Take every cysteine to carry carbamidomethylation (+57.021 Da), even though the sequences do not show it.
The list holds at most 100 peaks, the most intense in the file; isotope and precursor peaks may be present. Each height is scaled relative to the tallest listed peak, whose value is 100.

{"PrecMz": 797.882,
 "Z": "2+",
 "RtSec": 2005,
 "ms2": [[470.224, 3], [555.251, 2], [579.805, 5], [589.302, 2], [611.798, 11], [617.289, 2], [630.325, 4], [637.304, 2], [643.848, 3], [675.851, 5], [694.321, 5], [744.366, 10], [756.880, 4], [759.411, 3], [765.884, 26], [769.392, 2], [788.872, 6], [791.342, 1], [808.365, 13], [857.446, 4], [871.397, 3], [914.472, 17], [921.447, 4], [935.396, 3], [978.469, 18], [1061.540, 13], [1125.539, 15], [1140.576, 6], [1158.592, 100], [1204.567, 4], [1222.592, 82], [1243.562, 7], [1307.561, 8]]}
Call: (+27.99)-TDKPFGINGSM(+15.99)DLR
Probability: 70%
Other candidates: T(+27.99)DKPFGINGSM(+15.99)DLR - 15%
Observed mass: 1593.749 Da
Peak labels, assuming the first:
b4: 470.224
a5: 589.302
y11++: 611.798
b5: 617.289
y6-CH4SO: 630.325
y5: 637.304
y12-CH4SO++: 643.848
y12++: 675.851
y6: 694.321
y7-CH4SO: 744.366
parent-CH4SO++: 765.884
b7-H2O: 769.392
parent-H2O++: 788.872
y7-NH3: 791.342
y7: 808.365
y8-CH4SO: 857.446
y9-CH4SO: 914.472
y8: 921.447
y9: 978.469
y10-CH4SO: 1061.540
y10: 1125.539
y11-CH4SO: 1158.592
y11: 1222.592
b12-CH4SO: 1243.562
b12: 1307.561

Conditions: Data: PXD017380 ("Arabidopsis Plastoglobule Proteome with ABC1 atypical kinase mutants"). The sample material stems from Arabidopsis thaliana. Recorded for this sample: strain: Col-0; time: 2.5 weeks growth; medium: soil, 16 hour photoperiod. Proteolysis: trypsin. Data were collected on Q Exactive.